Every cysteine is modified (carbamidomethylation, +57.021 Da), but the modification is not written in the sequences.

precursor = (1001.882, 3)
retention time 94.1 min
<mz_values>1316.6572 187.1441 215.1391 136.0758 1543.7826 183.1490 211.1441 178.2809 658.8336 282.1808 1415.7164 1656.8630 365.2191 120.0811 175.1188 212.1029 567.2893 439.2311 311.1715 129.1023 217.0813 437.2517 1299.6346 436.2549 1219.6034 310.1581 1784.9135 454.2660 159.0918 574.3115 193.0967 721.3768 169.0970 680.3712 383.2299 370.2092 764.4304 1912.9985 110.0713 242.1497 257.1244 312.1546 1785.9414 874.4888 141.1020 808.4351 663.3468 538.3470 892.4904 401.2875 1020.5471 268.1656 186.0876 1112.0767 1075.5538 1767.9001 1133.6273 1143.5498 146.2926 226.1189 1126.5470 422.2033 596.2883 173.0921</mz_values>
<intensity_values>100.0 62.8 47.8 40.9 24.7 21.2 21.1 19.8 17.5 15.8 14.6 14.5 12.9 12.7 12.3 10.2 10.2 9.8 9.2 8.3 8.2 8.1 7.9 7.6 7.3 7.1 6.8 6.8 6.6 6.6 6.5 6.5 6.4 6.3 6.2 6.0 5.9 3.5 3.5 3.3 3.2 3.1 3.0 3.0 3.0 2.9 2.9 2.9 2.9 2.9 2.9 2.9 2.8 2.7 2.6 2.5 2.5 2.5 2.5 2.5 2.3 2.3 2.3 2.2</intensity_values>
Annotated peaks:
H immonium 110.07
F immonium 120.08
Y immonium 136.08
internal-AP-CO 141.10
internal-AP 169.10
internal-AT 173.09
y1 175.12
internal-IP-CO 183.15
a2 187.14
internal-IP 211.14
internal-PN 212.10
b2 215.14
internal-QI 242.15
internal-QQ 257.12
internal-PLA 282.18
internal-PNV 311.17
internal-QQI 370.21
internal-PLAT 383.23
y3 437.25
internal-PNVQ 439.23
internal-PLATA 454.27
internal-PNVQQ 567.29
y4 574.31
internal-PGSK[+226.0776] 596.29
y9(2+) 658.83
internal-PNVQQI 680.37
y5 721.38
y6 1075.55
y17(2+) 1112.08
b20-NH3(2+) 1133.63
y8 1219.60
y9-NH3 1299.63
y9 1316.66
y10 1415.72
y11 1543.78
y12 1656.86
y13-NH3 1767.90
y13 1784.91
y14 1913.00
Putative peptide: TIIPLATAPNVQQIQVPGSK[+226.0776]FHYVR (0.90)
Monoisotopic mass: 3002.6164 Da
Intensity explained: 81%
Precursor neutral mass: 3002.624 Da
Order taken from the database: T1-I2, I3-A8, P9-V11, G18-S19, Y23-V24

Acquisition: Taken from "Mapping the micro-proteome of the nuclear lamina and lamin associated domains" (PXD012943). Organism: Mus musculus. For digestion, trypsin was used. Instrument: LTQ Orbitrap, HCD.